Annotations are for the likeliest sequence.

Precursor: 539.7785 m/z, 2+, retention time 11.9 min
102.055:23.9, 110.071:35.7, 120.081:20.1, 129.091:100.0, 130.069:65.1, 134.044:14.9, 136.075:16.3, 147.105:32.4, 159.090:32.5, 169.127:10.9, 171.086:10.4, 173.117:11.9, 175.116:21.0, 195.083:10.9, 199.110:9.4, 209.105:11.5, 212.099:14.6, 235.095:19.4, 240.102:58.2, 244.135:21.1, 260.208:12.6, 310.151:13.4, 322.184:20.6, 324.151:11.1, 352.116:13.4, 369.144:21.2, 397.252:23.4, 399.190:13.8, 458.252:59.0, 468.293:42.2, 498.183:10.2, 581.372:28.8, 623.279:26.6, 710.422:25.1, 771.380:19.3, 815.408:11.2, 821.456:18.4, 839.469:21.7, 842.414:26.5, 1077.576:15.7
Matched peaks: y3 at 397.252, y4 at 468.293, y5 at 581.372, y6 at 710.422, y7 at 839.469, b2 at 240.102, b3 at 369.144, b4 at 498.183, y7-H2O at 821.456, b3-NH3 at 352.116, a2 at 212.099, immonium E at 102.055, immonium H at 110.071
Sequence: [Gln->pyro-Glu]-QQEEIAHIK
Confidence: very high
Mods: cyclisation to pyroglutamate on the N-terminus
Formula: C47H75N13O16
Bond coverage: 5 of 8

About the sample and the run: The proteins were cleaved with trypsin.